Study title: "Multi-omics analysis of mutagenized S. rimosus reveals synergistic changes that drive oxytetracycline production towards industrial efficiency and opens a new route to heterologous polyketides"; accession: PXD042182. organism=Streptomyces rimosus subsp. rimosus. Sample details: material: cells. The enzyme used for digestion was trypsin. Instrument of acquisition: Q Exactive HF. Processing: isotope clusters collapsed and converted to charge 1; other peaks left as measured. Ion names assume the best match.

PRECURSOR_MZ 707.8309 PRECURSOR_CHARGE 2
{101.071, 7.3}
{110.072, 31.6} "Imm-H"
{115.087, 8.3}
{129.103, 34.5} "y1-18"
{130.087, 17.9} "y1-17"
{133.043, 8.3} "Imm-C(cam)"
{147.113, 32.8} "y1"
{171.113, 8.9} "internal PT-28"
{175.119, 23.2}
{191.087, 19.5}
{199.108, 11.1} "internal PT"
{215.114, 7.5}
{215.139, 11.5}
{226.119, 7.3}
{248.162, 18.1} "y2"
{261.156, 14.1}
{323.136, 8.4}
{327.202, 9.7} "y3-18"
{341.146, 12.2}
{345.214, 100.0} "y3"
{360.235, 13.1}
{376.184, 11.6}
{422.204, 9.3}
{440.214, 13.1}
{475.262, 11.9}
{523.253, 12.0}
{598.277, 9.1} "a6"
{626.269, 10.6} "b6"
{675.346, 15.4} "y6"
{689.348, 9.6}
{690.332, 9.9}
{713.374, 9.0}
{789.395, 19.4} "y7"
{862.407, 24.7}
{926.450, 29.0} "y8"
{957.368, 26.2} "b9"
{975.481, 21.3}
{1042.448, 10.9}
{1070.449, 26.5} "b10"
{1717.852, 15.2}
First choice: GGTC[Carbamidomethyl]LHNGC[Carbamidomethyl]IPTK [almost certain]
PTMs: carbamidomethylation on C4 and carbamidomethylation on C9; Intensity explained: 58%; Protein match: Dihydrolipoyl dehydrogenase (pdhD, A0ABY3Z8M6); Taxon: Streptomyces rimosus; Specificity: one end was not made by the enzyme; Residues whose order the peaks leave open: G1-L5, G8-C9